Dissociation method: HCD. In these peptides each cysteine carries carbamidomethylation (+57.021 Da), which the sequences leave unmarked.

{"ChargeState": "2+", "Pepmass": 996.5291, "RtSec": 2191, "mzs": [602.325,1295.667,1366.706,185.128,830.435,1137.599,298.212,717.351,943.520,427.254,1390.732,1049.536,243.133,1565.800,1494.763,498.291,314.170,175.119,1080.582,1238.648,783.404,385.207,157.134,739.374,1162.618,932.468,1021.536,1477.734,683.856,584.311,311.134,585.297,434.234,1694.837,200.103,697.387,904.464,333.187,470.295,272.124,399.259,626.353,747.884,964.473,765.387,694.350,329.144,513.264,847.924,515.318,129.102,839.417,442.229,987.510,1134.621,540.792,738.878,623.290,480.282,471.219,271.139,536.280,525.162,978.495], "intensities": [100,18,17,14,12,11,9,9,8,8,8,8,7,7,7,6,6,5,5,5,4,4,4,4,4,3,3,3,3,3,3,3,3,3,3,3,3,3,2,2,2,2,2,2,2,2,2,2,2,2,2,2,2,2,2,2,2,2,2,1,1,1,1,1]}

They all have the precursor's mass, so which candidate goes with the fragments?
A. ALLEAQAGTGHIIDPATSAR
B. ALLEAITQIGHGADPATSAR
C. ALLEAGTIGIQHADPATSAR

Selected: A, ALLEAQAGTGHIIDPATSAR. Matching the b and y ions to the spectrum gives 30 for A, 18 for B and 18 for C.

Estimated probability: 0.99
Fragment annotation: 602.325 (y6) | 1295.667 (y13) | 1366.706 (y14) | 185.128 (b2) | 830.435 (y8) | 1137.599 (y11) | 298.212 (b3) | 717.351 (y7) | 943.520 (y9) | 427.254 (b4) | 1390.732 (b14) | 1049.536 (b11) | 243.133 (internal-LE) | 1565.800 (y16) | 1494.763 (y15) | 498.291 (b5) | 314.170 (internal-LEA) | 175.119 (y1) | 1080.582 (y10) | 1238.648 (y12) | 783.404 (y16^2+) | 157.134 (a2) | 739.374 (y15-NH3^2+) | 1162.618 (b12) | 1021.536 (a11) | 1477.734 (y15-NH3) | 683.856 (y14^2+) | 584.311 (y6-H2O) | 311.134 (internal-EAQ-H2O) | 585.297 (y6-NH3) | 434.234 (y4) | 1694.837 (y17) | 200.103 (internal-AQ) | 697.387 (b7) | 904.464 (y18^2+) | 333.187 (y3) | 470.295 (a5) | 399.259 (a4) | 626.353 (b6) | 747.884 (y15^2+) | 329.144 (internal-EAQ) | 847.924 (y17^2+) | 839.417 (y17-NH3^2+) | 442.229 (internal-LEAQ) | 1134.621 (a12) | 540.792 (y10^2+) | 738.878 (y15-H2O^2+) | 480.282 (b5-H2O) | 271.139 (internal-AQA)